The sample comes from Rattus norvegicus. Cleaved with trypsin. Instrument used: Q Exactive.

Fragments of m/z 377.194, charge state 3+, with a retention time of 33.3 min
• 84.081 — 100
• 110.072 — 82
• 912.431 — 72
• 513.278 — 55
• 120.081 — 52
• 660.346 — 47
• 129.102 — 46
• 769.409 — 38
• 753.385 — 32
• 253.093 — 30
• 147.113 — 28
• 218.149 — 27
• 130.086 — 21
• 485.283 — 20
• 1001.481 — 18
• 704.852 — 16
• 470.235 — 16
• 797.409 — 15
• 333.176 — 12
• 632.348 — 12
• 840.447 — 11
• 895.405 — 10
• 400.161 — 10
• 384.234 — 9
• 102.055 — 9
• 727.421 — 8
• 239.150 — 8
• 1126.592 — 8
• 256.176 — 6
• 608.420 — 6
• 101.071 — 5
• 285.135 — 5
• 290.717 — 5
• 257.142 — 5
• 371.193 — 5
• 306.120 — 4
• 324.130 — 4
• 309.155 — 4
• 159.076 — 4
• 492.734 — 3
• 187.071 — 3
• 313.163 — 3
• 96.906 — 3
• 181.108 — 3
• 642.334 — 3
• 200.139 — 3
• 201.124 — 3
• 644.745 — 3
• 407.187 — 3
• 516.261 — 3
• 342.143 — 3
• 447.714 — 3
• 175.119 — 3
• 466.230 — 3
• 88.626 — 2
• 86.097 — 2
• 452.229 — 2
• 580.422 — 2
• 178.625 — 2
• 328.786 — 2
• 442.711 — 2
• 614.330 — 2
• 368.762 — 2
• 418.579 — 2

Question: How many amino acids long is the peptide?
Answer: It contains 9 residues.

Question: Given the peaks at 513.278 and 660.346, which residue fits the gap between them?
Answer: The gap is 147.068, which matches phenylalanine (F), residue mass 147.068.

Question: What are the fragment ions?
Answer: y1 +K (147.113), y2 +A (218.149), y3 +D (333.176), y4 +H (470.235), y5++ +F (309.155), b2 +VR (256.176), b3 +Q (384.234), b4 +E (513.278), b4++ (257.142), b5 +F (660.346), b6 +H (797.409), b7 +D (912.431), y1-H2O (129.102), y1-NH3 (130.086), y2-H2O (200.139), y2-NH3 (201.124), y4-H2O (452.229), b2-NH3 (239.150), b5-H2O (642.334), b7-NH3 (895.405), b7-H2O++ (447.714), a4 (485.283), a5 (632.348), a6 (769.409), precursor-H2O+++ (371.193), DA-CO internal (159.076), DA internal (187.071), HD internal (253.093), FH internal (285.135), HDA internal (324.130), FHD internal (400.161), imm K-NH3 (84.081), imm Q (101.071), imm E (102.055), imm H (110.072)

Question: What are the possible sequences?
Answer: VRQEFHDAK
Certainty: 90%